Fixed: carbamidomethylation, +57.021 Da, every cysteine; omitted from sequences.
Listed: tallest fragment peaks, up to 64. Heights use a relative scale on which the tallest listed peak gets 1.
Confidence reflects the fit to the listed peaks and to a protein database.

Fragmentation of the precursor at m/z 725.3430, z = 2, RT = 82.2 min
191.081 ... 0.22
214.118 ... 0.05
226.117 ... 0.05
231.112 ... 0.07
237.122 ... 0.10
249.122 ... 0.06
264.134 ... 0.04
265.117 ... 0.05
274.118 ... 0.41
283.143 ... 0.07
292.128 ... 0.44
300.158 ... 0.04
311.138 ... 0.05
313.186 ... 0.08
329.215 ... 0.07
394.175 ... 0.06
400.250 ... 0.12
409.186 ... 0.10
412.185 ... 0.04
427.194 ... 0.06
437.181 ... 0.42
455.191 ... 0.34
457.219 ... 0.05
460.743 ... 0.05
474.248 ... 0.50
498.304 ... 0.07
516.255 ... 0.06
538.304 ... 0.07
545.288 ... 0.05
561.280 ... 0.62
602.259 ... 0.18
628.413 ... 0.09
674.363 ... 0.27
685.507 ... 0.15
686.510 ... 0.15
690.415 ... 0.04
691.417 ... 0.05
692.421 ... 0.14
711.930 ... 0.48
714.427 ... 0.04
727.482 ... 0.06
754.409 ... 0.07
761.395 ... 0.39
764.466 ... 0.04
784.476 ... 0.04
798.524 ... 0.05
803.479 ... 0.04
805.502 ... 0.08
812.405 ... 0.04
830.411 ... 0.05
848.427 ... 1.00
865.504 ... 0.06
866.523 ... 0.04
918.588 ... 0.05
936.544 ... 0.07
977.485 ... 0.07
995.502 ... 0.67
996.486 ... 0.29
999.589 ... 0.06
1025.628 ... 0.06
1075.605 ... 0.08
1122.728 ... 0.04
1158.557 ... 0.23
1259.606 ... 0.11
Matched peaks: 474.248: y4, 561.280: y5, 674.363: y6, 761.395: y7, 848.427: y8, 995.502: y9, 1158.557: y10, 1259.606: y11, 191.081: b1, 292.128: b2, 455.191: b3, 602.259: b4, 457.219: y4-NH3, 830.411: y8-H2O, 977.485: y9-H2O, 274.118: b2-H2O, 437.181: b3-H2O, 264.134: a2, 427.194: a3, 237.122: int(TY-CO), 265.117: int(TY), 283.143: int(YF-CO), 311.138: int(YF), 394.175: int(TYF-H2O), 412.185: int(TYF)
Peptide candidates: {"(+43.01)-FTYFSSLSPMAR": 0.99}
Elemental formula: C66H96N16O19S
Share of listed intensity explained: 66%
Bond coverage: 8 of 11
Taxon: Homo sapiens
Observed mass: 1448.671 Da

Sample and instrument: The origin of the sample is Homo sapiens. Sample details: strain: BT-474; material: cultured breast cancer cells; extract: full proteome, hydrophilic strong anion exchange fractionation; fraction: 4. Cleavage enzyme: trypsin. Note that fragmentation was by HCD.